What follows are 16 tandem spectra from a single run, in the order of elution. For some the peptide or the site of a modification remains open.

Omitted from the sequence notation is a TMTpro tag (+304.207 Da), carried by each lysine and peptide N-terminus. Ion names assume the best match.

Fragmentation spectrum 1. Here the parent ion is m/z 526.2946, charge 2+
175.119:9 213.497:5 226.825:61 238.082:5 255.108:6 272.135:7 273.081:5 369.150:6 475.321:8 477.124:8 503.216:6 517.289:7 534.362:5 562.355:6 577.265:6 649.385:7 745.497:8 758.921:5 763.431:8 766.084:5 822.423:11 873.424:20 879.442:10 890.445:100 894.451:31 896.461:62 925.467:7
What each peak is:
mz,ion
175.119,y1 +R
577.265,y5
475.321,b2 +GI
562.355,b3 +S
649.385,b4 +S
763.431,b5 +N
272.135,y2-17
534.362,a3
517.289,prec-18^2+
Candidate: GISSNNR
How sure: medium, 80%
Other possibilities: none in contention

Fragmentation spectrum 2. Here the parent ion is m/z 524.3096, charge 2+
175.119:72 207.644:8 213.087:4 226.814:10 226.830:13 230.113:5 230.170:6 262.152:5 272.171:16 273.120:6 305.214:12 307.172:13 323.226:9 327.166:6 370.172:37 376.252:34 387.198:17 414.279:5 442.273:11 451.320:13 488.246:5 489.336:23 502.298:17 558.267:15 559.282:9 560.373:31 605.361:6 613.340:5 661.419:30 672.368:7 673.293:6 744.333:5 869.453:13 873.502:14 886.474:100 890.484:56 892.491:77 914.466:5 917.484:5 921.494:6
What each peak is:
mz,ion
175.119,y1 +R
387.198,y3 +PD
488.246,y4 +T
559.282,y5 +A
672.368,y6 +I
376.252,b1 +A
489.336,b2 +I
560.373,b3 +A
661.419,b4 +T
873.502,b6 +PD
273.120,y2-17
370.172,y3-17
305.214,tag ion
Candidate: AIATPDR
How sure: medium, 75%
Other possibilities: none in contention

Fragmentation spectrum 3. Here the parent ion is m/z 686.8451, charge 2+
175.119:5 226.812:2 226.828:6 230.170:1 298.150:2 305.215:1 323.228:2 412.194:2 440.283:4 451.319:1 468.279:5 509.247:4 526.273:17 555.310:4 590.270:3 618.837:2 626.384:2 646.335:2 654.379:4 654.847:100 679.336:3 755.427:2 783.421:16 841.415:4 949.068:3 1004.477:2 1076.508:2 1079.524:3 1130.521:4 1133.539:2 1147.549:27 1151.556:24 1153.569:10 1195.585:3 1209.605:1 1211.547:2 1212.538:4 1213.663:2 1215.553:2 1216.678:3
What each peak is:
mz,ion
175.119,y1 +R
590.270,y5
468.279,b1 +Y
555.310,b2 +S
654.379,b3 +V
783.421,b4 +E
526.273,y5-64
841.415,y8-64
440.283,a1
626.384,a3
755.427,a4
654.847,prec-64^2+
305.215,tag ion
Candidate: YSVEPNGM[Oxidation]R
How sure: fairly high, 90%
Other possibilities: none in contention
Share of listed intensity explained: 58%
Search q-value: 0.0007
Order not fixed by the main ion series: P5-M8

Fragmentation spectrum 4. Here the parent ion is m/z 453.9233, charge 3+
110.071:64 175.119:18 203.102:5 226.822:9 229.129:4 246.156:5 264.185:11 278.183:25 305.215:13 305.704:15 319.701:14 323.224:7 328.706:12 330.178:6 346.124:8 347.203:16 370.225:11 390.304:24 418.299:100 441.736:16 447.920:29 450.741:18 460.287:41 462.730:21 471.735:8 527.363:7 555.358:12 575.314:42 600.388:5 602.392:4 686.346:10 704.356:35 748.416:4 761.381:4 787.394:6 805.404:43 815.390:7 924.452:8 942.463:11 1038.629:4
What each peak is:
mz,ion
175.119,y1 +R
246.156,y2 +A
347.203,y3 +T
460.287,y4 +I
575.314,y5 +D
704.356,y6 +E
805.404,y7 +T
942.463,y8 +H
471.735,y8^2+
418.299,b1 +L
555.358,b2 +H
278.183,b2^2+
328.706,b3^2+ +T
450.741,b5^2+ +ED
229.129,y2-17
330.178,y3-17
686.346,y6-18
787.394,y7-18
924.452,y8-18
462.730,y8-18^2+
319.701,b3-18^2+
441.736,b5-18^2+
390.304,a1
527.363,a2
447.920,prec-18^3+
346.124,int(TED)
110.071,imm H
305.215,tag ion
Candidate: LHTEDITAR
How sure: high, 99%
Other possibilities: none in contention
Share of listed intensity explained: 88%
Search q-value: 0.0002
Order not fixed by the main ion series: none

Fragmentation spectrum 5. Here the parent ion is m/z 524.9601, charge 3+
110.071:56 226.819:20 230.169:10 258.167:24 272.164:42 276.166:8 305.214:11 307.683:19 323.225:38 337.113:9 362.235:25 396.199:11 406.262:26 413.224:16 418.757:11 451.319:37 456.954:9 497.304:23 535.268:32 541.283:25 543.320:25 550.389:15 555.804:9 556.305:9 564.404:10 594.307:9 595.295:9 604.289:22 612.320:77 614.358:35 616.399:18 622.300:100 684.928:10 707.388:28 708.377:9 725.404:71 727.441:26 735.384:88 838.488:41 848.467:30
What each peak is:
mz,ion
276.166,y2 +TR
413.224,y3 +H
541.283,y4 +Q
612.320,y5 +A
725.404,y6 +L
838.488,y7 +L
535.268,b2 +DD
622.300,b3 +S
735.384,b4 +I
848.467,b5 +L
396.199,y3-17
595.295,y5-17
707.388,y6-18
708.377,y6-17
604.289,b3-18
594.307,a3
110.071,imm H
305.214,tag ion
Candidate: DDSILLAQHTR
How sure: high, 99%
Other possibilities: none in contention
Share of listed intensity explained: 59%
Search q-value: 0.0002
Order not fixed by the main ion series: D1-D2, T10-R11

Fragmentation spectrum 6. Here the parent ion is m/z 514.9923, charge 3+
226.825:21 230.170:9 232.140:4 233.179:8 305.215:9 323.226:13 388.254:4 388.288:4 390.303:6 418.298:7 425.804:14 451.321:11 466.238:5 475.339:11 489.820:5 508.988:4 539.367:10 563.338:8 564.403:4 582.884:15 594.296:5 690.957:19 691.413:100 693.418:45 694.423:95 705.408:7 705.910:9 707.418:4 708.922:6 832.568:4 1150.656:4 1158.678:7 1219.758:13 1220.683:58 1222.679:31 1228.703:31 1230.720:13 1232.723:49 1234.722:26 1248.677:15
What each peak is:
mz,ion
232.140,y2 +GR
466.238,y4 +SF
594.296,y5 +Q
563.338,y7^2+ +KV
418.298,b1 +I
425.804,b2^2+ +K
475.339,b3^2+ +V
539.367,b4^2+ +Q
582.884,b5^2+ +S
390.303,a1
508.988,prec-18^3+
305.215,tag ion
Candidate: IKVQSFGR
How sure: fairly high, 90%
Other possibilities: none in contention
Share of listed intensity explained: 14%
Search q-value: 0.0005
Order not fixed by the main ion series: G7-R8

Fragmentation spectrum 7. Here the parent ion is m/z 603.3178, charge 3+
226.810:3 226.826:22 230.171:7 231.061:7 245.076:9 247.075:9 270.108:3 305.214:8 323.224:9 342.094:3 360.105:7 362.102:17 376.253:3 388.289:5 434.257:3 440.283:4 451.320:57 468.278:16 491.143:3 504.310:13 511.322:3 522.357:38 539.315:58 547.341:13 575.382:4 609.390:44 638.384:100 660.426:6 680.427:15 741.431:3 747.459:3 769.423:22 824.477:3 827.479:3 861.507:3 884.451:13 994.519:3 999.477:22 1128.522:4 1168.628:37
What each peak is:
mz,ion
451.320,y1 +K
522.357,y2 +A
609.390,y3 +S
680.427,y4 +A
468.278,b1 +Y
539.315,b2 +A
638.384,b3 +V
769.423,b4 +M
884.451,b5 +D
999.477,b6 +D
1128.522,b7 +E
440.283,a1
511.322,a2
741.431,a4
231.061,int(DD)
245.076,int(DE)
247.075,int(MD)
342.094,int(DDE-18)
360.105,int(DDE)
362.102,int(MDD)
491.143,int(MDDE)
305.214,tag ion
Candidate: YAVMDDEASAK
How sure: high, 99%
Other possibilities: none in contention
Share of listed intensity explained: 76%
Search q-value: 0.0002
Order not fixed by the main ion series: none

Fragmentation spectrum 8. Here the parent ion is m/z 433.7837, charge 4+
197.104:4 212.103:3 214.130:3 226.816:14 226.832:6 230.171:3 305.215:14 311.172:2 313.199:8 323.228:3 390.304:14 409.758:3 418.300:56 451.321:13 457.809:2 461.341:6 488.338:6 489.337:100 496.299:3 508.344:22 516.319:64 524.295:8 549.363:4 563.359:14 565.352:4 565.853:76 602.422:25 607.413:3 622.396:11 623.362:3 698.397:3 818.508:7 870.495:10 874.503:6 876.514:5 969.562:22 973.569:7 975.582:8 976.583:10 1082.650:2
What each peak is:
mz,ion
451.321,y1 +K
508.344,y2 +G
607.413,y3 +V
818.508,y5 +PN
409.758,y5^2+
516.319,y7^2+ +GR
565.853,y8^2+ +V
622.396,y9^2+ +I
418.300,b1 +L
489.337,b2 +A
602.422,b3 +I
457.809,b6^2+ +VGR
563.359,b8^2+ +PN
390.304,a1
461.341,a2
212.103,int(PN)
214.130,int(GR)
311.172,int(PNV)
313.199,int(VGR)
305.215,tag ion
Candidate: LAIVGRPNVGK
How sure: low, 60%
Other possibilities: IAIVGRPNVGK [very low, 35%]
Mass alone cannot separate the I and L versions.

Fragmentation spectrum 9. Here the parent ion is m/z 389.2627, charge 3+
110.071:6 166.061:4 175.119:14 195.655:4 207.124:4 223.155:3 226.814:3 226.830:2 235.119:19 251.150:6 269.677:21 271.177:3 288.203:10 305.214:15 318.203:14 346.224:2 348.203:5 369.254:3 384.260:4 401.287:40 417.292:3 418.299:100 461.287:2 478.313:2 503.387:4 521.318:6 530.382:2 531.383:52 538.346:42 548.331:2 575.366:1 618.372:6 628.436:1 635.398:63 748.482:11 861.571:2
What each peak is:
mz,ion
175.119,y1 +R
288.203,y2 +I
401.287,y3 +L
538.346,y4 +H
269.677,y4^2+
635.398,y5 +P
318.203,y5^2+
748.482,y6 +I
418.299,b1 +I
531.383,b2 +I
628.436,b3 +P
271.177,y2-17
384.260,y3-17
521.318,y4-17
618.372,y5-17
503.387,a2
207.124,int(PH-28)
223.155,int(HL-28)
235.119,int(PH)
251.150,int(HL)
348.203,int(IPH)
461.287,int(IPHL)
110.071,imm H
305.214,tag ion
Candidate: IIPHLIR
How sure: fairly high, 95%
Other possibilities: none in contention
Share of listed intensity explained: 94%
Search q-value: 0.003
Order not fixed by the main ion series: none

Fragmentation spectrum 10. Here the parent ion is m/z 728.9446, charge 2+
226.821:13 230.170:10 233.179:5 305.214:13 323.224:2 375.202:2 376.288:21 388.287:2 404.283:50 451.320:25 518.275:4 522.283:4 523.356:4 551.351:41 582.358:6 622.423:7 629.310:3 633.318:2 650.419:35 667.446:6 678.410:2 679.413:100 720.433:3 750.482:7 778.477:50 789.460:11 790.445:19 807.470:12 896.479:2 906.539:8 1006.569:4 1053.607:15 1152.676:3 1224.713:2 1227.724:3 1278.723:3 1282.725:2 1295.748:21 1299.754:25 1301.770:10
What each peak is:
mz,ion
451.320,y1 +K
582.358,y2 +M
679.413,y3 +P
807.470,y4 +Q
906.539,y5 +V
1053.607,y6 +F
404.283,b1 +V
551.351,b2 +F
650.419,b3 +V
778.477,b4 +Q
1006.569,b6 +PM
789.460,y4-18
790.445,y4-17
376.288,a1
523.356,a2
622.423,a3
750.482,a4
720.433,prec-17^2+
375.202,int(FVQ)
305.214,tag ion
Candidate: VFVQPMK
How sure: high, 99%
Other possibilities: none in contention
Share of listed intensity explained: 78%
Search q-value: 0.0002
Order not fixed by the main ion series: none

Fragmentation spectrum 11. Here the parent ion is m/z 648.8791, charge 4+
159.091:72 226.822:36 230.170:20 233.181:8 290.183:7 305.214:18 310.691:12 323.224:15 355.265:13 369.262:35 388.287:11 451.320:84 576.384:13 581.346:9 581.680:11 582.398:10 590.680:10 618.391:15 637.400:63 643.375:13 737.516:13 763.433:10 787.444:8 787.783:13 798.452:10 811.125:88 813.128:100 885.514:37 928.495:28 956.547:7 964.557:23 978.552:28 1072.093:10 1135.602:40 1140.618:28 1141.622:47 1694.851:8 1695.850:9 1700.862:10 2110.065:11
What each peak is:
mz,ion
451.320,y1 +K
637.400,y2 +W
928.495,y12^2+
737.516,b1 +K
369.262,b1^2+
885.514,b10^2+
590.680,b10^3+
978.552,b11^2+ +W
310.691,y2-17^2+
618.391,b5-17^2+
159.091,imm W
305.214,tag ion
Candidate: KPYVRPMTSTWWK
How sure: fairly high, 90%
Other possibilities: none in contention
Share of listed intensity explained: 41%
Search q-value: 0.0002
Order not fixed by the main ion series: P2-T10

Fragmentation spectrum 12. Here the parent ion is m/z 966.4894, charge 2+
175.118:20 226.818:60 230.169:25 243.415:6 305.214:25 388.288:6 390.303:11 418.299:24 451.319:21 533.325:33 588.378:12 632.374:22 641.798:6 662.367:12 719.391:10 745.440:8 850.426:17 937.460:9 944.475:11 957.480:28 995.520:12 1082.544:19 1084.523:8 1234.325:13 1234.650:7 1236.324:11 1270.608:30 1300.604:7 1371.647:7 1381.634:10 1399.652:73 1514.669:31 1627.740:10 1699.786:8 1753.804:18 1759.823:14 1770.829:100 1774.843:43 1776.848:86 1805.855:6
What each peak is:
mz,ion
175.118,y1 +R
632.374,y6
995.520,y9 +FSE
1082.544,y10 +S
1270.608,y12 +GM
1399.652,y13 +E
1514.669,y14 +D
418.299,b1 +L
533.325,b2 +D
662.367,b3 +E
719.391,b4 +G
850.426,b5 +M
937.460,b6 +S
1084.523,b7 +F
1300.604,b9 +SE
1371.647,b10 +A
1381.634,y13-18
390.303,a1
957.480,prec-18^2+
305.214,tag ion
Candidate: LDEGMSFSEATTLAR
How sure: high, 99%
Other possibilities: none in contention
Share of listed intensity explained: 46%
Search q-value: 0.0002
Order not fixed by the main ion series: S8-E9, T11-A14

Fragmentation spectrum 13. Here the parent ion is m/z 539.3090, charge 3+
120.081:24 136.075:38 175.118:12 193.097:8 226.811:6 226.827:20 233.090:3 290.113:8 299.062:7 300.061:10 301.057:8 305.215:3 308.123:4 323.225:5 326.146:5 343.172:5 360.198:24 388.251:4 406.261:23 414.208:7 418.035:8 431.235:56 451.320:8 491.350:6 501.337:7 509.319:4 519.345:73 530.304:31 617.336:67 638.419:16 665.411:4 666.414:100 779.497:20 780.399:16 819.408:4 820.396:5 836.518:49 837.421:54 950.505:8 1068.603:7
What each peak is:
mz,ion
175.118,y1 +R
360.198,y3 +GQ
431.235,y4 +A
530.304,y5 +V
617.336,y6 +S
780.399,y7 +Y
837.421,y8 +G
950.505,y9 +L
406.261,b1 +T
519.345,b2 +L
666.414,b3 +F
779.497,b4 +L
836.518,b5 +G
343.172,y3-17
414.208,y4-17
819.408,y8-18
820.396,y8-17
501.337,b2-18
1068.603,b7-18
491.350,a2
638.419,a3
290.113,int(GYS-18)
308.123,int(GYS)
120.081,imm F
136.075,imm Y
305.215,tag ion
Candidate: TLFLGYSVAGQR
How sure: high, 99%
Other possibilities: none in contention
Share of listed intensity explained: 87%
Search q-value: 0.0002
Order not fixed by the main ion series: G10-Q11

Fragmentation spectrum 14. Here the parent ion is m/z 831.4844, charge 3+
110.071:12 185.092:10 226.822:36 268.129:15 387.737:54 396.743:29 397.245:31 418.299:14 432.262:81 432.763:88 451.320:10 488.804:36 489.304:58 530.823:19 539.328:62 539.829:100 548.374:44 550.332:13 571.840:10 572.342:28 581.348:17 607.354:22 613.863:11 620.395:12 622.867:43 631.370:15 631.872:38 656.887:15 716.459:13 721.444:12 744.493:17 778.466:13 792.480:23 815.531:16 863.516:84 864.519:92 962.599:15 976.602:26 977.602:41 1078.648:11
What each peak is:
mz,ion
451.320,y1 +K
548.374,y2 +P
778.466,y4 +TE
418.299,b1 +L
716.459,b4 +VQA
815.531,b5 +V
962.599,b6 +F
550.332,b7^2+ +H
607.354,b8^2+ +N
656.887,b9^2+ +V
631.370,y9-18^2+
110.071,imm H
Candidate: LVQAVFHNVSTTITEPK
How sure: high, 99%
Other possibilities: none in contention
Share of listed intensity explained: 16%
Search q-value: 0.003
Order not fixed by the main ion series: V2-A4, S10-I13, T14-E15

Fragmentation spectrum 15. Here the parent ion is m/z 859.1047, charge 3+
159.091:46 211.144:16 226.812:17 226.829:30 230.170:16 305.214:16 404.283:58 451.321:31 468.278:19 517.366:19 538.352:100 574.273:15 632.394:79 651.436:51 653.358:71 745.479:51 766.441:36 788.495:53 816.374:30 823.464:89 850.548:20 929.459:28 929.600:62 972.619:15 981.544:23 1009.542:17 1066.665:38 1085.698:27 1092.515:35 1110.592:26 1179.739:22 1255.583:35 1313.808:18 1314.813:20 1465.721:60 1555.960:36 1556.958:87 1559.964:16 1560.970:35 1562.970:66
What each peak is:
mz,ion
574.273,y4
816.374,y6 +NQ
929.459,y7 +L
1092.515,y8 +Y
1255.583,y9 +Y
1465.721,y11 +PL
468.278,b1 +Y
653.358,b3 +GQ
766.441,b4 +L
823.464,b5 +G
1009.542,b6 +W
1110.592,b7 +T
981.544,a6
159.091,imm W
305.214,tag ion
Candidate: YGQLGWTPLYYLNQHFDR
How sure: high, 99%
Other possibilities: none in contention
Share of listed intensity explained: 36%
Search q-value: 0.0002
Order not fixed by the main ion series: G2-Q3, P8-L9, N13-Q14, H15-R18
Looks chimeric with: VLDLIAHISK/2 at m/z 859.05, with y1 451.321, b2 517.366, y2 538.352, b3 632.394, y3 651.436, b4 745.479, y4 788.495, b6 929.600, y6 972.619, b7 1066.665, y7 1085.698, b8 1179.739, y9 1313.808

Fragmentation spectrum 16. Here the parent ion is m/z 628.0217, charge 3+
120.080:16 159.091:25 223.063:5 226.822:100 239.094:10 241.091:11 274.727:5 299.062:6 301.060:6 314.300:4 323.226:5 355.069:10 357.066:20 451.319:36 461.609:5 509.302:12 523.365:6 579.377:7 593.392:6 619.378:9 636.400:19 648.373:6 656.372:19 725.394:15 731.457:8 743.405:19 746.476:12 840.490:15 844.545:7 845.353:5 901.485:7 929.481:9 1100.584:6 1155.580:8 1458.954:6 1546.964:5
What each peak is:
mz,ion
451.319,y1 +K
579.377,y2 +Q
636.400,y3 +G
840.490,y5 +GF
509.302,b2 +GF
656.372,b3 +F
743.405,b4 +S
929.481,b5 +W
619.378,y3-17
725.394,b4-18
901.485,a5
120.080,imm F
159.091,imm W
Candidate: GFFSWLGFGQK
How sure: high, 99%
Other possibilities: none in contention
Share of listed intensity explained: 45%
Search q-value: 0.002
Order not fixed by the main ion series: G1-F2, G7-F8

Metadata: The enzyme used for digestion was trypsin. The data come from Orbitrap Fusion Lumos.